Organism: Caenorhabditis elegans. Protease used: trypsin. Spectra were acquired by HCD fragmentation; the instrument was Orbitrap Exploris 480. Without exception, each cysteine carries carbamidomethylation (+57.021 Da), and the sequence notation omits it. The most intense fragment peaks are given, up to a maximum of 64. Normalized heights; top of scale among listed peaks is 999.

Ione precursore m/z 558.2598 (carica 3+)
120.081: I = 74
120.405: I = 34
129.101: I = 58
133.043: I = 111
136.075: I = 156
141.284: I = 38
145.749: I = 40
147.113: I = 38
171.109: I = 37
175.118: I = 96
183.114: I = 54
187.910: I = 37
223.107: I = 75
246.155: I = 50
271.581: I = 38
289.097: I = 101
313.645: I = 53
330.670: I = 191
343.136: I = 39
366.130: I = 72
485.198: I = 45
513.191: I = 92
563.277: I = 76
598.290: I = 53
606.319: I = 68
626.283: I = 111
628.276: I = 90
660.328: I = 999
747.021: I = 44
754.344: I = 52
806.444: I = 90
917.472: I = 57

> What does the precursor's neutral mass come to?
1671.758 Da, i.e. (m/z − 1.00728) × 3.

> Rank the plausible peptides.
YSDFICQVPSTEAR, probability 0.99

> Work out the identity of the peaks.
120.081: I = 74 [immonium F]
120.405: I = 34 [unknown]
129.101: I = 58 [unknown]
133.043: I = 111 [immonium C(cam)]
136.075: I = 156 [immonium Y]
141.284: I = 38 [unknown]
145.749: I = 40 [unknown]
147.113: I = 38 [unknown]
171.109: I = 37 [unknown]
175.118: I = 96 [y1]
183.114: I = 54 [unknown]
187.910: I = 37 [unknown]
223.107: I = 75 [a2]
246.155: I = 50 [y2]
271.581: I = 38 [unknown]
289.097: I = 101 [CQ internal]
313.645: I = 53 [unknown]
330.670: I = 191 [y6++]
343.136: I = 39 [unknown]
366.130: I = 72 [b3]
485.198: I = 45 [unknown]
513.191: I = 92 [b4]
563.277: I = 76 [y5]
598.290: I = 53 [a5]
606.319: I = 68 [unknown]
626.283: I = 111 [b5]
628.276: I = 90 [unknown]
660.328: I = 999 [y6]
747.021: I = 44 [unknown]
754.344: I = 52 [unknown]
806.444: I = 90 [unknown]
917.472: I = 57 [unknown]

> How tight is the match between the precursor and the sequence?
Since the calculated m/z is 558.2594, the error works out to +0.8 ppm.

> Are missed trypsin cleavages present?
No missed cleavages.

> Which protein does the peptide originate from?
Dot/Icm T4SS effector (CELE_R05H10.3, G5EDL4), residues 147 to 160.